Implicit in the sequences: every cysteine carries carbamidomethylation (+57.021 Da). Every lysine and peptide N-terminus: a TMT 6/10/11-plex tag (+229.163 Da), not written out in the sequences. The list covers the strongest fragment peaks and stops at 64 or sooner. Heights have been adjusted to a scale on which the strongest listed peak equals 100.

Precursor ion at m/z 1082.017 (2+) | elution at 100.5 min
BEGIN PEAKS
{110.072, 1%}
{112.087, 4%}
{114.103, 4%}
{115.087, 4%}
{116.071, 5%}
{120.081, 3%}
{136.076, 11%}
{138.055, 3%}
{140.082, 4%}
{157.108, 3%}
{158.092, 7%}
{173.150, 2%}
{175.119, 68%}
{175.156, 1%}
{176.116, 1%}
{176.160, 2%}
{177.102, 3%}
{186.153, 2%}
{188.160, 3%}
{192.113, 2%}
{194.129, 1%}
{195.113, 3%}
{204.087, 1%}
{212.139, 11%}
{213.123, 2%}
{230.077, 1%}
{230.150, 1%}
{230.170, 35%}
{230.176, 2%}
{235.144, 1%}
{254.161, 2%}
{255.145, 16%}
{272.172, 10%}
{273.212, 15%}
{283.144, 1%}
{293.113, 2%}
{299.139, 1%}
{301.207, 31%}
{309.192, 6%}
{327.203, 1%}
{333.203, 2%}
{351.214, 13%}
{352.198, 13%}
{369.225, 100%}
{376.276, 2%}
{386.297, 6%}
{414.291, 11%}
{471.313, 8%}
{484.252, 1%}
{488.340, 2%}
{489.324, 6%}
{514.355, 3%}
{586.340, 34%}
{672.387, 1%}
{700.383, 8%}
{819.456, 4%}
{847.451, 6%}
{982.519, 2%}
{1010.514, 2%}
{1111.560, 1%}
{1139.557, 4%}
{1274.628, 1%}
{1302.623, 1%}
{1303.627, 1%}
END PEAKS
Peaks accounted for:
y1+ 175.119
y2+ 272.172
y3+ 369.225
y4+ 484.252
b1+ 301.207
b2+ 414.291
b3+ 471.313
b4+ 586.340
b5+ 700.383
b6+ 847.451
b7+ 1010.514
b8+ 1139.557
b9+ 1302.623
y1-H2O+ 157.108
y1-NH3+ 158.092
y2-H2O+ 254.161
y2-NH3+ 255.145
y3-H2O+ 351.214
y3-NH3+ 352.198
a1+ 273.212
a2+ 386.297
a5+ 672.387
a6+ 819.456
a7+ 982.519
a8+ 1111.560
a9+ 1274.628
int. PP 195.113
int. N[Deamidated]N 230.077
int. YE 293.113
imm(R-NH3) 112.087
imm(F) 120.081
imm(Y) 136.076
intact tag 230.170
b9+ M+1 1303.627
Peptide: ALGN[Deamidated]NFYEYYVDDPPR [very strong]
Mods: deamidation on N4
Share of listed intensity explained: 84%
Bond coverage: 13 of 15
Protein match: GTP cyclohydrolase 1 feedback regulatory protein (GCHFR, P30047)
Location: 39-54
Taxon: Homo sapiens
Measured neutral mass: 2162.019 Da

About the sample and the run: The biological material was derived from Homo sapiens. Experimental condition: run type: fraction series; material: cells; fraction: 3. The digesting enzyme was trypsin. Peptides were fragmented with HCD and the spectra were recorded on Q Exactive HF.